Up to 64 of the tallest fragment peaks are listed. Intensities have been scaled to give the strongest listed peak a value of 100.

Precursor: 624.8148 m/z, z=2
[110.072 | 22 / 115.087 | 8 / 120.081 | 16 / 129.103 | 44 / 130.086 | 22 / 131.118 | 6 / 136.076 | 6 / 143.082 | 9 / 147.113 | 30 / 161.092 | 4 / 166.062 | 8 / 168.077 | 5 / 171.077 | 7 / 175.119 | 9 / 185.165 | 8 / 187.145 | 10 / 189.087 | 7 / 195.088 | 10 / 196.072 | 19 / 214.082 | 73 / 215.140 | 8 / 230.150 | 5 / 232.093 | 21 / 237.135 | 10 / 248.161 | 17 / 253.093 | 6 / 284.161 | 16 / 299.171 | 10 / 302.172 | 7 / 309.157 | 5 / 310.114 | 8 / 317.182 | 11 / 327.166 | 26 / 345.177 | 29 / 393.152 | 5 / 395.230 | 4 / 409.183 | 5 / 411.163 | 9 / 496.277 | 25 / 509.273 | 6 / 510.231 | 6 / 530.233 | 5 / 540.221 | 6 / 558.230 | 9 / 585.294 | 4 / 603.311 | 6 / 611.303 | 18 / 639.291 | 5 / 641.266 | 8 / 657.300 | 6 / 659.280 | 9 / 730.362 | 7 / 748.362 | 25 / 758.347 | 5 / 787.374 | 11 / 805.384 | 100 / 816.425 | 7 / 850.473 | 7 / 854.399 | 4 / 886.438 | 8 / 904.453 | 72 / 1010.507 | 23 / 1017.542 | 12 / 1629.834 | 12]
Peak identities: H immonium (110.07); F immonium (120.08); y1-18 (129.10); y1-17 (130.09); y1 (147.11); int TL-28 (187.15); int GH (195.09); b2-18 (214.08); int TL (215.14); y2-18 (230.15); b2 (232.09); y2 (248.16); int HD (253.09); int GHD (310.11); a3 (317.18); b3-18 (327.17); b3 (345.18); y3 (395.23); int VGHD (409.18); int GHDT (411.16); y4 (496.28); y9^2 (509.27); y5 (611.30); y6 (748.36); y7-18 (787.37); y7 (805.38); b8 (854.40); y8-18 (886.44); y8 (904.45); y9 (1017.54)
Proposed sequence: [Carbamyl]-STLVGHDTFTK
Chance of being right: 0.90
Calculated mass: 1247.6146 Da; Precursor error: +0.3 ppm; Share of listed intensity explained: 70%; Bonds covered: 9 of 10; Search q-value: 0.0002; Order taken from the database: S1-T2

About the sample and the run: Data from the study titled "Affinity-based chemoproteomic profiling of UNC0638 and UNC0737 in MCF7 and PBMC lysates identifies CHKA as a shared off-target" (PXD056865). Sample from Homo sapiens. Affinity-based chemoproteomics was used to find protein targets of the G9a/GLP inhibitor UNC0638 and its inactive control UNC0737. A biotinylated UNC0638 analogue on streptavidin beads enriched binders from MCF7 or PBMC lysates pre-incubated with DMSO, UNC0638 or UNC0737 as competitors. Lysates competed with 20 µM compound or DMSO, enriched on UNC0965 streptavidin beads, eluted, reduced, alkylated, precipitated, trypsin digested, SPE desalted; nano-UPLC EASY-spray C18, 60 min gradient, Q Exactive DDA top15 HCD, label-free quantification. Sample conditions: strain: MCF7; material: whole cell lysate; extract: affinity pull-down on immobilised UNC0965 (biotinylated UNC0638). Digestion protease: trypsin. For these measurements the instrument was Q Exactive. Fragments with a clear isotope pattern were recalculated as singly charged ions.